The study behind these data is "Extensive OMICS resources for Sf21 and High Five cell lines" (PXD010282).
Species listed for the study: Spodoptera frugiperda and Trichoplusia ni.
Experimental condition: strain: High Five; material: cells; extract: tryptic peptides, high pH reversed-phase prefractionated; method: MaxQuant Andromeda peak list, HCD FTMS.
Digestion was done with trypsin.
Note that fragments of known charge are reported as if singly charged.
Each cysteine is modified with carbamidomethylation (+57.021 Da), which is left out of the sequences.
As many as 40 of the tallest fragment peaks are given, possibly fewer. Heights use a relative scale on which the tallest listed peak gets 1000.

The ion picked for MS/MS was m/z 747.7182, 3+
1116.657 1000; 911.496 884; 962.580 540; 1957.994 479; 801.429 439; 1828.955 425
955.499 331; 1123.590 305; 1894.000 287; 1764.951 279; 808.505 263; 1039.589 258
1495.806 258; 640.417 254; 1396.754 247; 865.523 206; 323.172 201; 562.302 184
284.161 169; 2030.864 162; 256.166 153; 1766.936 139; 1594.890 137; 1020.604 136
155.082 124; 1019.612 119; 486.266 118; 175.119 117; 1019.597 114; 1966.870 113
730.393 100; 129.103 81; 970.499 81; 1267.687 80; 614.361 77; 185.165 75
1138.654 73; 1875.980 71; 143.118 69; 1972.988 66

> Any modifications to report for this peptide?
Yes, it carries acetylation on the N-terminus and oxidation on M6.

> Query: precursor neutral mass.
Mass (neutral) 2240.133 Da, computed as (m/z − 1.00728) × 3.

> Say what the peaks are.
y8 at 911.496, y17 at 1957.994, y16 at 1828.955, y17-CH4SO at 1894.000, y16-CH4SO at 1764.951, y9 at 1039.589, y13 at 1495.806, y12 at 1396.754, b3 at 284.161, a3 at 256.166, y14 at 1594.890, y4 at 486.266, y1 at 175.119, y17-H2O²⁺ at 970.499, y11 at 1267.687, y5 at 614.361, y10 at 1138.654

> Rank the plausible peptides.
  (+42.01)-AGLESM(+15.99)VVEEVKPAEKPVDR [confident]

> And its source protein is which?
Histone deacetylase complex subunit SAP18 (LOC113498124, A0A7E5W004, Trichoplusia ni), residues 2 to 21.